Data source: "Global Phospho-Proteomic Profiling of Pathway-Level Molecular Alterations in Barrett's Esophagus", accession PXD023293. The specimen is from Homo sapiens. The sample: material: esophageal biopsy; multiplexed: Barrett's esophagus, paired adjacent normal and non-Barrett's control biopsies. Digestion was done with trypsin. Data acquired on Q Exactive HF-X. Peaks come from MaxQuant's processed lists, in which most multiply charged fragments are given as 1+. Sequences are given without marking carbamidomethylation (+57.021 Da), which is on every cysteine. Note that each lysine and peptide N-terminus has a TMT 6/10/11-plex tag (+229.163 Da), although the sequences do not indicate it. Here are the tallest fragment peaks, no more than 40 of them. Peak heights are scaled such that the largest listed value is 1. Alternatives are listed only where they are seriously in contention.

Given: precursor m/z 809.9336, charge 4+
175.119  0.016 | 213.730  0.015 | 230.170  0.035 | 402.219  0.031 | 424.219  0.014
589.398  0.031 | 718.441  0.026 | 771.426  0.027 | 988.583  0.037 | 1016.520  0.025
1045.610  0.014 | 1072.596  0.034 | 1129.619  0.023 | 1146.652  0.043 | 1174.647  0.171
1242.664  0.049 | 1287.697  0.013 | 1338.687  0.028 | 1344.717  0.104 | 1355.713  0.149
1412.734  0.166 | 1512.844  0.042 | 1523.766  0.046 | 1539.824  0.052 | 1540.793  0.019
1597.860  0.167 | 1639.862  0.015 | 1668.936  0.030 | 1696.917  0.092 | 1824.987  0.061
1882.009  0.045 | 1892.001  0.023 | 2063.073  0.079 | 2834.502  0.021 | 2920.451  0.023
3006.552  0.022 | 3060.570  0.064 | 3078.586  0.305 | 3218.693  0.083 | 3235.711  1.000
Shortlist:
#1 GDTGAKGEP[Oxidation]GPVGVQGP[Oxidation]P[Oxidation]GPAGEEGKR	90%
Mods: oxidation on P9, oxidation on P17 and oxidation on P18
Formula: C129[13C]12H229N36[15N]3O47
Calculated mass: 3235.7042 Da
Intensity explained: 47%
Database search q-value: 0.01
Organism: Homo sapiens
Measured neutral mass: 3235.705 Da
Order not fixed by the main ion series: G1-D2, T3-K6, P11-G13, P20-E23, G25-K26
Marked peaks: 175.119: y1+, 589.398: y3+, 718.441: y4+, 1072.596: y8+, 1129.619: y9+, 1242.664: y10+, 1355.713: y11+, 1412.734: y12+, 1540.793: y13+, 1639.862: y14+, 2063.073: y19+, 402.219: b2+, 988.583: b6+, 1045.610: b7+, 1174.647: b8+, 1287.697: b9+, 1344.717: b10+, 1597.860: b13+, 1696.917: b14+, 1824.987: b15+, 1882.009: b16+, 1338.687: y11-NH3+, 1523.766: y13-NH3+, 1146.652: a8+, 1668.936: a14+, 424.219: P[Oxidation]GPVG internal, 230.170: whole tag